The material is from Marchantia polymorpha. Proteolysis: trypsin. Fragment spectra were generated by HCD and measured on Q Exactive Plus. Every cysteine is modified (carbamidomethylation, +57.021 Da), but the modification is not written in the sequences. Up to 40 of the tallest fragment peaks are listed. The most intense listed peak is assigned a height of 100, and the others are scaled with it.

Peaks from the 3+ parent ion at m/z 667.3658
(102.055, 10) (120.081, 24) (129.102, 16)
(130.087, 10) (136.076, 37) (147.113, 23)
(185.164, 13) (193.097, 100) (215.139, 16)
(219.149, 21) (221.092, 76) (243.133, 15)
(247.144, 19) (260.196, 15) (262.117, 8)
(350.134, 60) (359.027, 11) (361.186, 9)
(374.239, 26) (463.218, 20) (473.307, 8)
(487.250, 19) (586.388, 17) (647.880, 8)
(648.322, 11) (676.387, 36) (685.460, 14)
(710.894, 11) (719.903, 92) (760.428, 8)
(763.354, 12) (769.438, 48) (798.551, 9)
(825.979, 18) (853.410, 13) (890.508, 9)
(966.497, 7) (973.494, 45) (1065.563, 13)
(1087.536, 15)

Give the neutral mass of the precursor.
The m/z less the proton mass (1.00728), all multiplied by 3, is 1999.076 Da.

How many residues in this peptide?
It has 19 residues.

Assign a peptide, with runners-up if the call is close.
{"GYELVSGGTSNHLVLVNLK": 0.99}

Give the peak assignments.
| m/z | ion |
|---|---|
| 102.055 | immonium E |
| 129.102 | y1-H2O |
| 130.087 | y1-NH3 |
| 136.076 | immonium Y |
| 147.113 | y1 |
| 193.097 | a2 |
| 215.139 | int. EL-CO |
| 221.092 | b2 |
| 243.133 | int. EL |
| 260.196 | y2 |
| 350.134 | b3 |
| 374.239 | y3 |
| 463.218 | b4 |
| 473.307 | y4 |
| 586.388 | y5 |
| 647.880 | y12++ |
| 676.387 | y13++ |
| 685.460 | y6 |
| 710.894 | y14-H2O++ |
| 719.903 | y14++ |
| 760.428 | y15-H2O++ |
| 763.354 | b8 |
| 769.438 | y15++ |
| 798.551 | y7 |
| 825.979 | y16++ |
| 890.508 | y17++ |

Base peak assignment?
That's a2 at m/z 193.097, in other words the first 2 residues (GY), charge 1+, minus CO.

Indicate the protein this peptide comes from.
Serine hydroxymethyltransferase (AXG93_3384s1220, A0A176WEH5), residues 381 to 399.